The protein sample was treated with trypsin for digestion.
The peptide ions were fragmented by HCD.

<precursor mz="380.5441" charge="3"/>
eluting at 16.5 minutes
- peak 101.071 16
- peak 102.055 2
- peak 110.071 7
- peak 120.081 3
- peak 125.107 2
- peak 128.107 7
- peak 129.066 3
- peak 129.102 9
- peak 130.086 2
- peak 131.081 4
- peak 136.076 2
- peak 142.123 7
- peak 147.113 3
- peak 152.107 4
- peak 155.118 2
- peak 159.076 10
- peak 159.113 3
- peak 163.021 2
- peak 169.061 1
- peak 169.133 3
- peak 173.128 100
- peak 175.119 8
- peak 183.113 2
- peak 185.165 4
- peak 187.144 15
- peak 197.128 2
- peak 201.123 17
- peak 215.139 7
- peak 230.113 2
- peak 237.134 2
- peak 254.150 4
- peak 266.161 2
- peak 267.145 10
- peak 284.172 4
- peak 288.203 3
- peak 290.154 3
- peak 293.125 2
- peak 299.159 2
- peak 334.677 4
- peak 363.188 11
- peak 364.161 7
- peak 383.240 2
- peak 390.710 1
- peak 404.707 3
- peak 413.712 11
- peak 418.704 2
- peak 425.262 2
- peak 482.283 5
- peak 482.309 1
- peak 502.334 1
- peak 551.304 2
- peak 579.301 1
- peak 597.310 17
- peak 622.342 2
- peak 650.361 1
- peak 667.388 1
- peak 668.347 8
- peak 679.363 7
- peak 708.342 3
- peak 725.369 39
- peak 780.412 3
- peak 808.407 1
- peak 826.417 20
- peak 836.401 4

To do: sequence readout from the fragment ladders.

Taking the precursor at m/z 380.5441 with its charge of 3+, we get a neutral mass of 1138.610 Da.

The y series is read from the C-terminus and starts from water plus a proton (19.018):
y1 175.119: +156.101 = R
y2 288.203: +113.084 = L/I
y3 425.262: +137.059 = H
y4 482.283: +57.021 = G
y5 597.310: +115.027 = tentatively D
y6 668.347: +71.037 = A
y7 725.369: +57.022 = G
y8 826.417: +101.048 = T
How far from the last y ion to MH+? 313.20 = residues not identified by this step

These singly charged ions give only part of the sequence: <gap 313.20>TGA<gap 115.027>GHLR. I and L are not distinguished.

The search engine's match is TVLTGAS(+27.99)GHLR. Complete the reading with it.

313.20 Da is TVL, whose residues add up to 313.200.
115.027 Da is S(+27.99), whose residues add up to 115.027.
The peptide's calculated mass is 1138.609 Da.

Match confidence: 90%
Annotated peaks:
175.12: y1
288.20: y2
425.26: y3
482.28: y4
597.31: y5
299.16: y5++
668.35: y6
334.68: y6++
725.37: y7
363.19: y7++
826.42: y8
413.71: y8++
201.12: b2
579.30: y5-H2O
290.15: y5-H2O++
708.34: y7-NH3
808.41: y8-H2O
404.71: y8-H2O++
183.11: b2-H2O
173.13: a2
101.07: int GA-CO
129.07: int GA
131.08: int TG-CO
159.08: int TG
187.14: int LT-CO
197.13: int LT-H2O
215.14: int LT
230.11: int TGA
110.07: Imm-H